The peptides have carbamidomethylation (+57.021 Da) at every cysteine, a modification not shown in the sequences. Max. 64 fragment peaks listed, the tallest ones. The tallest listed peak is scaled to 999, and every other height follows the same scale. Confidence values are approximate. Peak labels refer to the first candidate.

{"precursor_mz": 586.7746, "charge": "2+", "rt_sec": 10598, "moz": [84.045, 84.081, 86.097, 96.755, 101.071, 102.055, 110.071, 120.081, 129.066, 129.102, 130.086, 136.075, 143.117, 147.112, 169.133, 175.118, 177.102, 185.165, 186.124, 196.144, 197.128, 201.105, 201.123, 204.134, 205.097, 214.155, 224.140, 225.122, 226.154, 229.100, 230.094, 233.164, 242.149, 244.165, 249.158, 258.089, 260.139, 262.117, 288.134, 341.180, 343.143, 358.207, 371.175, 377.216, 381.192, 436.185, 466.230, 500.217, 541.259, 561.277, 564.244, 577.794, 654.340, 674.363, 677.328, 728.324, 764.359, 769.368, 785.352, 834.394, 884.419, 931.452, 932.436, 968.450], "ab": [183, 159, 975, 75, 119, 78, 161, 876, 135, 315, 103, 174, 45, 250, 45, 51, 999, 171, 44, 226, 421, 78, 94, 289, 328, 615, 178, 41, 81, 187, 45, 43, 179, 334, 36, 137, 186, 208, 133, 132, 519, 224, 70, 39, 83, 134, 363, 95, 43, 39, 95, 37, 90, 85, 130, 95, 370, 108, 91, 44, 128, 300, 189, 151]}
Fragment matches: {"y(1)+": 147.11, "y(3)+": 436.19, "y(4)+": 564.24, "y(5)+": 677.33, "y(6)+": 764.36, "y(8)+": 968.45, "b(2)+": 205.10, "b(3)+": 262.12, "y(1)-H2O+": 129.10, "y(1)-NH3+": 130.09, "a(2)+": 177.10, "Imm-E-H2O": 84.05, "Imm-K-NH3": 84.08, "Imm-L/I": 86.10, "Imm-Q": 101.07, "Imm-E": 102.06, "Imm-F": 120.08}
Call: GFGFSLQCEK (confidence 99%)
Mods: only the fixed ones
Calculated mass: 1171.5332 Da
Error: +1.2 ppm
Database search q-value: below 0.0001
Precursor neutral mass: 1171.535 Da
Order not fixed by the main ion series: G1-F2, C8-E9
Another precursor seems to contribute: AGLYDLSSYGK, 2+, precursor 587.30. Ions: b(2)+ 129.07, y(2)+ 204.13, b(3)+ 242.15, y(5)+ 541.26, y(6)+ 654.34, y(7)+ 769.37, y(8)+ 932.44

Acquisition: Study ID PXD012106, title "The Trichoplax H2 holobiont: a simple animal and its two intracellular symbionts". The origin of the sample is Trichoplax sp. H2. The proteins underwent trypsin digestion. Fragment spectra were generated by HCD and measured on Q Exactive.